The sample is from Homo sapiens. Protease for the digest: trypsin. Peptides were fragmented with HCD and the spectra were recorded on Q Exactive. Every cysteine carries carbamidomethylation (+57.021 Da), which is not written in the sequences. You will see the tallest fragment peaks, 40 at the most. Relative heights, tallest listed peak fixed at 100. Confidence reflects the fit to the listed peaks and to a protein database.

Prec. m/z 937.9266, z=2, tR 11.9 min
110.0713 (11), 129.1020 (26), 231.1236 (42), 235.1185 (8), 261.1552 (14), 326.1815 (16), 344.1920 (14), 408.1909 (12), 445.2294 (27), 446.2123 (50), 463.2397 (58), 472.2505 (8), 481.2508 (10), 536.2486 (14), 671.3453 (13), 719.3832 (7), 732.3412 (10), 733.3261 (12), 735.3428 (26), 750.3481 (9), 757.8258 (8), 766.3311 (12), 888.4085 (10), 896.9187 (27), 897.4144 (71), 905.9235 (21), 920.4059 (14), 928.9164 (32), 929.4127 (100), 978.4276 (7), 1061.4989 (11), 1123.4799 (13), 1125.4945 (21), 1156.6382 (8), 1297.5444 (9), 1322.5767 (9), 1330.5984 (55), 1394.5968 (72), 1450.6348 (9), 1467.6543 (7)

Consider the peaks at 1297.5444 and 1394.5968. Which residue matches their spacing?
The gap comes to 97.0524. The residue that fits is proline (P), residue mass 97.0528.

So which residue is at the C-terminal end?
Lysine, K.

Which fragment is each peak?
110.0713 [imm H] | 129.1020 [y1-H2O] | 235.1185 [internal HP] | 261.1552 [y2] | 326.1815 [b3-H2O] | 344.1920 [b3] | 408.1909 [y3] | 463.2397 [b4-H2O] | 472.2505 [y5-CH4SO] | 481.2508 [b4] | 536.2486 [y5] | 671.3453 [y7-CH4SO] | 732.3412 [b7-H2O] | 733.3261 [b7-NH3] | 735.3428 [y7] | 750.3481 [b7] | 766.3311 [y15(2+)] | 897.4144 [b8] | 905.9235 [precursor-CH4SO(2+)] | 928.9164 [precursor-H2O(2+)] | 929.4127 [precursor-NH3(2+)] | 978.4276 [y10] | 1061.4989 [y11-CH4SO] | 1123.4799 [b11-NH3] | 1125.4945 [y11] | 1297.5444 [y13] | 1322.5767 [b13-NH3] | 1330.5984 [y14-CH4SO] | 1394.5968 [y14] | 1450.6348 [b15-NH3] | 1467.6543 [b15]

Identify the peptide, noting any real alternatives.
* QSKHPGDFGADAQGAM[Oxidation]NK (99%)